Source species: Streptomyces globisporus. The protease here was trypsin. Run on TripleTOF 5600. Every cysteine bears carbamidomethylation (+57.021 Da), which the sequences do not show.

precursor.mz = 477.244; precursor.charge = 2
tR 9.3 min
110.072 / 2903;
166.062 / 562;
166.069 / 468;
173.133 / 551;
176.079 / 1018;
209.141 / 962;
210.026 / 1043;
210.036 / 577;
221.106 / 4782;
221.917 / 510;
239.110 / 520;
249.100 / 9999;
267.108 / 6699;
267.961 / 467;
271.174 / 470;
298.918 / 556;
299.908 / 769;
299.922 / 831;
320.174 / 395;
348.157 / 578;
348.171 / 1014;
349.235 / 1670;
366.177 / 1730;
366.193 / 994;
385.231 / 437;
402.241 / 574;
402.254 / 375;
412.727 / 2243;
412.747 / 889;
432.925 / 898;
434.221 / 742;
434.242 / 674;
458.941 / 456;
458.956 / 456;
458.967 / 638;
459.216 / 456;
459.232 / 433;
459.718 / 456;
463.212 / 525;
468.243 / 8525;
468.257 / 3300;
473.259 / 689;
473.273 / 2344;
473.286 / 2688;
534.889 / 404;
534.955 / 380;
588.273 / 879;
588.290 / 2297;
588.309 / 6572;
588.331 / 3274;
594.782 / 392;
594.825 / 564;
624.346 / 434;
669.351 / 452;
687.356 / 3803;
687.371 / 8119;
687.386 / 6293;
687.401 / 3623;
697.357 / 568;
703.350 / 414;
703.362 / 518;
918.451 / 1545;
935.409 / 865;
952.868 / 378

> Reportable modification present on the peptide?
None.

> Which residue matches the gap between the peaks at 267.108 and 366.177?
Spacing 99.069 -> valine (V), residue mass 99.068.

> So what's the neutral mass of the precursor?
(m/z − 1.00728) × 2 = 952.473 Da.

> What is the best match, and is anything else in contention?
EHVDANLR
Conf.: high, 99%
Competing matches: nothing close

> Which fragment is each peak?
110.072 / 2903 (imm H);
166.062 / 562 (unassigned);
166.069 / 468 (unassigned);
173.133 / 551 (unassigned);
176.079 / 1018 (unassigned);
209.141 / 962 (unassigned);
210.026 / 1043 (unassigned);
210.036 / 577 (unassigned);
221.106 / 4782 (unassigned);
221.917 / 510 (unassigned);
239.110 / 520 (a(2)+);
249.100 / 9999 (b(2)-H2O+);
267.108 / 6699 (b(2)+);
267.961 / 467 (unassigned);
271.174 / 470 (y(2)-NH3+);
298.918 / 556 (unassigned);
299.908 / 769 (unassigned);
299.922 / 831 (unassigned);
320.174 / 395 (unassigned);
348.157 / 578 (unassigned);
348.171 / 1014 (b(3)-H2O+);
349.235 / 1670 (unassigned);
366.177 / 1730 (b(3)+);
366.193 / 994 (unassigned);
385.231 / 437 (unassigned);
402.241 / 574 (y(3)+);
402.254 / 375 (unassigned);
412.727 / 2243 (y(7)++);
412.747 / 889 (unassigned);
432.925 / 898 (unassigned);
434.221 / 742 (unassigned);
434.242 / 674 (unassigned);
458.941 / 456 (unassigned);
458.956 / 456 (unassigned);
458.967 / 638 (unassigned);
459.216 / 456 (unassigned);
459.232 / 433 (unassigned);
459.718 / 456 (unassigned);
463.212 / 525 (unassigned);
468.243 / 8525 (parent-H2O++);
468.257 / 3300 (unassigned);
473.259 / 689 (unassigned);
473.273 / 2344 (unassigned);
473.286 / 2688 (y(4)+);
534.889 / 404 (unassigned);
534.955 / 380 (unassigned);
588.273 / 879 (unassigned);
588.290 / 2297 (unassigned);
588.309 / 6572 (y(5)+);
588.331 / 3274 (unassigned);
594.782 / 392 (unassigned);
594.825 / 564 (unassigned);
624.346 / 434 (unassigned);
669.351 / 452 (unassigned);
687.356 / 3803 (unassigned);
687.371 / 8119 (y(6)+);
687.386 / 6293 (unassigned);
687.401 / 3623 (unassigned);
697.357 / 568 (unassigned);
703.350 / 414 (unassigned);
703.362 / 518 (unassigned);
918.451 / 1545 (unassigned);
935.409 / 865 (unassigned);
952.868 / 378 (unassigned)